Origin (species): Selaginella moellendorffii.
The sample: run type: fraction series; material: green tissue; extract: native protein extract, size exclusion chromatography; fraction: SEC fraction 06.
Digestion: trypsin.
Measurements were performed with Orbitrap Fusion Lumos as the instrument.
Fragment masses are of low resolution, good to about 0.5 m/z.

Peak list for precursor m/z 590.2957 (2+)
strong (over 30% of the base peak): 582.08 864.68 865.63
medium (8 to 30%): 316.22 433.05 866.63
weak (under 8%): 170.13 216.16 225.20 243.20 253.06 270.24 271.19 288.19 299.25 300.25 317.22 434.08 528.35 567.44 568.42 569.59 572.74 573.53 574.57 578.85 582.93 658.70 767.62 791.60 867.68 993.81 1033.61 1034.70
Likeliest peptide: WEPSISWFK
Certainty: 99%
Competing matches: n/a
Chemical formula: C59H78N12O14
Monoisotopic mass: 1178.5760 Da
Matched intensity: 46%
Backbone bonds with an ion: 3 of 8
Observed mass: 1178.577 Da
Stretches of unproven order: W1-E2, P3-I5, S6-F8
Marked peaks:
  288.19 a2
  299.25 b2-NH3
  316.22 b2
  433.05 y7++
  567.44 y4
  568.42 y4 isotope
  864.68 y7
  1033.61 b8